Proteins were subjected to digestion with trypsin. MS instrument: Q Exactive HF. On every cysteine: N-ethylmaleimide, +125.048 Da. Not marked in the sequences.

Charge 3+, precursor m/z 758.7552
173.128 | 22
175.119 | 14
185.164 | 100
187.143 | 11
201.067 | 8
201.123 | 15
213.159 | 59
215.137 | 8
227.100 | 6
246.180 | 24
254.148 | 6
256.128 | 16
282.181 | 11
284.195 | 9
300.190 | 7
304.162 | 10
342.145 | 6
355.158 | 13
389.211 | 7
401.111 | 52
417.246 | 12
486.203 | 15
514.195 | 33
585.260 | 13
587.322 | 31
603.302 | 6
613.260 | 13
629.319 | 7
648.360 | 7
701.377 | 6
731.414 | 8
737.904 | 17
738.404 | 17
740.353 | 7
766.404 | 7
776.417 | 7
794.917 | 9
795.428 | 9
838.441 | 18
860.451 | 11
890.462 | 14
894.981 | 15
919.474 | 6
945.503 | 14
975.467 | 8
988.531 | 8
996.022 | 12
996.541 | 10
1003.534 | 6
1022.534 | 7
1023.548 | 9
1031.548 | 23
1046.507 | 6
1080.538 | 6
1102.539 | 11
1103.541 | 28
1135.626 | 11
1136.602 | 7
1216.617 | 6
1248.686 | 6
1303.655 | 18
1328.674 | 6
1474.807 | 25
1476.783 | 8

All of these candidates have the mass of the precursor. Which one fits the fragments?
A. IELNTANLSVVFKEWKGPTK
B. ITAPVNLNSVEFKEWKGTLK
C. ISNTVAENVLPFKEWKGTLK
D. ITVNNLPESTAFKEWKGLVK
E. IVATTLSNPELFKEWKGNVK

IVATTLSNPELFKEWKGNVK (E). A count of matched b and y ions gives 0 for A, 1 for B, 1 for C, 2 for D and 16 for E.

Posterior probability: 0.99
Assignments:
mz,ion
173.128,internal LS-CO
185.164,a2
187.143,internal TL-CO
201.123,internal LS
213.159,b2
215.137,internal TL
227.100,internal PE
246.180,y2
284.195,b3
417.246,y4
731.414,y6
737.904,y12++
738.404,y12++ M+1
794.917,y13++
838.441,y14++
860.451,y7
894.981,y15++
945.503,y16++
996.022,y17++
1022.534,y18-H2O++
1031.548,y18++
1135.626,y9
1248.686,y10
1474.807,y12